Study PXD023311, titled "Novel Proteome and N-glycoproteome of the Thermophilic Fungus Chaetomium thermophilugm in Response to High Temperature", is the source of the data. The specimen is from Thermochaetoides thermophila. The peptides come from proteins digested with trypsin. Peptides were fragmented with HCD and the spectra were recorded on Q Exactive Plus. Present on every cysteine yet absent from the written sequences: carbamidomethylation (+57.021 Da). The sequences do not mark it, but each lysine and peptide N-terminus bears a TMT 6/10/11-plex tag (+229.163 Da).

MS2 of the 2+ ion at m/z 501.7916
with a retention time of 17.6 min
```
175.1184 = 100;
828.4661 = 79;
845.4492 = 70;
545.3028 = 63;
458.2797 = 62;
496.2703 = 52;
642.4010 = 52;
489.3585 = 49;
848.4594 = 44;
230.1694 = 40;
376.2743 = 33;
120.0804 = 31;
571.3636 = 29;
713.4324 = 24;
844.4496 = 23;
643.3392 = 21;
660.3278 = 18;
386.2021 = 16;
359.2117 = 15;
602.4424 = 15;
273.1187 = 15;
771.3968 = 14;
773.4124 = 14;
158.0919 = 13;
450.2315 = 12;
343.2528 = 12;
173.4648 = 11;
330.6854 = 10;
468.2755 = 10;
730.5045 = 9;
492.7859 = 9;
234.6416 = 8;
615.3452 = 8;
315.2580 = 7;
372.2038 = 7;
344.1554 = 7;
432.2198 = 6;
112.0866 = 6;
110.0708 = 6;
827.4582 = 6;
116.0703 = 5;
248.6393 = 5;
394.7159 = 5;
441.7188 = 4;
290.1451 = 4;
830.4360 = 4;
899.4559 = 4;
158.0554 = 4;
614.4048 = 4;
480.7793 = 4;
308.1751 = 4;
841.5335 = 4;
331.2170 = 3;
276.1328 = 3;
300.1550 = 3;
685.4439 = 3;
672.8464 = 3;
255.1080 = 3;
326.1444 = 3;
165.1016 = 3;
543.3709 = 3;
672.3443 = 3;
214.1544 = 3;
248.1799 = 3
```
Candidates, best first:
#1 LDLAADR (tentative, 60%)
#2 IDIAADR (doubtful, 35%)
Peak labels, taking the likeliest candidate:
- 175.1184: y1
- 290.1451: y2
- 432.2198: y4
- 545.3028: y5
- 660.3278: y6
- 343.2528: b1
- 458.2797: b2
- 571.3636: b3
- 642.4010: b4
- 713.4324: b5
- 828.4661: b6
- 158.0919: y1-NH3
- 273.1187: y2-NH3
- 344.1554: y3-NH3
- 315.2580: a1
- 543.3709: a3
- 614.4048: a4
- 685.4439: a5
- 492.7859: parent-H2O 2+
- 300.1550: internal DLA
- 112.0866: R-NH3 immonium
- 230.1694: cleaved tag
Probably co-isolated: EHFQQILK (3+, m/z 500.97): y1 376.2743, y2 489.3585, b2 496.2703, y3 602.4424, b3 643.3392, y4 730.5045, b4 771.3968, b5 899.4559